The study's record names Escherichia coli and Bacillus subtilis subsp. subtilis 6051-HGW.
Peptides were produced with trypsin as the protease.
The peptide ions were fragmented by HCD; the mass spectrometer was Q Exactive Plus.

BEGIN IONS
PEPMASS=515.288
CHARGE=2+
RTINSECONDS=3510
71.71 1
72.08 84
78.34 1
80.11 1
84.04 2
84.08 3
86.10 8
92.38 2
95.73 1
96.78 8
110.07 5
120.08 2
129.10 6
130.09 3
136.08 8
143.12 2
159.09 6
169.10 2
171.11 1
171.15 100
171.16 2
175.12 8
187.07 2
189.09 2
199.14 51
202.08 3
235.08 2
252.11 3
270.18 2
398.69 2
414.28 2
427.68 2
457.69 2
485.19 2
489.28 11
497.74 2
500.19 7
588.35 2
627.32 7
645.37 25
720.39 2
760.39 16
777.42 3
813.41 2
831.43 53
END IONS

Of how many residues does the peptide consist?
The peptide has 10 residues.

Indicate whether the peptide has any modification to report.
Modifications to report: none.

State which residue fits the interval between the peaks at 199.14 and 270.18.
Between the peaks lies a gap of 71.04, matching alanine (A), for which the residue mass is 71.04.

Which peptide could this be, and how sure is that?
VVADGVNSLR (99%)

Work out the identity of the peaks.
y(1) +R at 175.12, y(4) +NSL at 489.28, y(5) +V at 588.35, y(6) +G at 645.37, y(7) +D at 760.39, y(8) +A at 831.43, b(2) +VV at 199.14, b(3) +A at 270.18, y(8)-H2O at 813.41, a(2) at 171.15, internal VA-CO at 143.12, internal VA at 171.11, internal AD at 187.07, internal NS at 202.08, V immonium at 72.08, L/I immonium at 86.10